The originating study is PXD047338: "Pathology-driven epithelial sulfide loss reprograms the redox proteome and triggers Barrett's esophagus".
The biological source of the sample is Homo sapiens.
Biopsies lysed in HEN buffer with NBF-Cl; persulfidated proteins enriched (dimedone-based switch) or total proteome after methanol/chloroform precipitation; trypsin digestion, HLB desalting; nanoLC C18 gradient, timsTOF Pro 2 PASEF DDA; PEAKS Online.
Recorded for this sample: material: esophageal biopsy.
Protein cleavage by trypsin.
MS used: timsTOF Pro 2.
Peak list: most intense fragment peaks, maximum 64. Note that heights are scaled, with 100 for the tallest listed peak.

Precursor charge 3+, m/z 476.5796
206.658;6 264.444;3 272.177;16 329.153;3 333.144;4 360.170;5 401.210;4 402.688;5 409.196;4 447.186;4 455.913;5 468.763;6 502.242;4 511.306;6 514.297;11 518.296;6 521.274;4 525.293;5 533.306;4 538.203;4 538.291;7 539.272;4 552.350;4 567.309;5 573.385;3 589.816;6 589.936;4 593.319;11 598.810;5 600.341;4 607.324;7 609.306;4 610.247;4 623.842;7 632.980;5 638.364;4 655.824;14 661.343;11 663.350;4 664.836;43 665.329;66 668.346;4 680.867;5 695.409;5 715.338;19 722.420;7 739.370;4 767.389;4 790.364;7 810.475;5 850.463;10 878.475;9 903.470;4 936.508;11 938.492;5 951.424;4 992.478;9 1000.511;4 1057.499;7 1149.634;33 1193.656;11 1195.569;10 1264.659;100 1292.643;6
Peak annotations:
272.177 → y2 +PR
401.210 → y3 +E
514.297 → y4 +I
661.343 → y5 +M(+15.99)
790.364 → y6 +E
903.470 → y7 +L
1000.511 → y8 +P
607.324 → y10(2+) +GR
664.836 → y11(2+) +N(+0.98)
638.364 → b6
1149.634 → y10-CH4SO
598.810 → y10-NH3(2+)
1264.659 → y11-CH4SO
655.824 → y11-H2O(2+)
Hits:
1) VN(+0.98)GRPLEM(+15.99)IEPR - high
PTMs: deamidation on N2 and oxidation on M8
Calculated monoisotopic mass: 1426.7238 Da
Error: -4.8 ppm
Matched intensity: 43%
Source protein: Small ribosomal subunit protein uS9 (RPS16, P62249)
Protein positions: 34-45
Organism: Homo sapiens
Order not fixed by the main ion series: G3-R4, P11-R12